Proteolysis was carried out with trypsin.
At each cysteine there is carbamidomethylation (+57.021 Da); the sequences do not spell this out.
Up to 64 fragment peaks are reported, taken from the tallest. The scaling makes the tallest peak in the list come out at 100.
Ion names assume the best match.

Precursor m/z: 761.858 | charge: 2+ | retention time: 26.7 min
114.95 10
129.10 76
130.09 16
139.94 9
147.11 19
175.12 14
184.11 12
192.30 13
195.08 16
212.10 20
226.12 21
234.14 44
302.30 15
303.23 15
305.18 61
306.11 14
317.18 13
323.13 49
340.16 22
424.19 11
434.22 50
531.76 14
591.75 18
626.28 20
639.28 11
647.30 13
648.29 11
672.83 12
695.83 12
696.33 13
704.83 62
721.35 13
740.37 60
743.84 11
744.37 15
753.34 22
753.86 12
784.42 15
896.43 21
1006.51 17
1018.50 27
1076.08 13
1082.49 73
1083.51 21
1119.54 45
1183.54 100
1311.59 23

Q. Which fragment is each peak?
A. 147.11 is y1 +K; 234.14 is y2 +S; 305.18 is y3 +A; 434.22 is y4 +E; 896.43 is y8; 1082.49 is y10 +GE; 1183.54 is y11 +T; 1311.59 is y12 +Q; 704.83 is y13^2+ +P; 212.10 is b2 +NP; 340.16 is b3 +Q; 129.10 is y1-H2O; 130.09 is y1-NH3; 1018.50 is y10-CH4SO; 1119.54 is y11-CH4SO; 647.30 is y12-H2O^2+; 672.83 is y13-CH4SO^2+; 695.83 is y13-H2O^2+; 696.33 is y13-NH3^2+; 195.08 is b2-NH3; 323.13 is b3-NH3; 424.19 is b4-NH3; 184.11 is a2; 753.34 is p-NH3^2+; 226.12 is int PQ

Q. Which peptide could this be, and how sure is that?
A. NPQTGETM(ox)TIEASK
Posterior probability: 0.99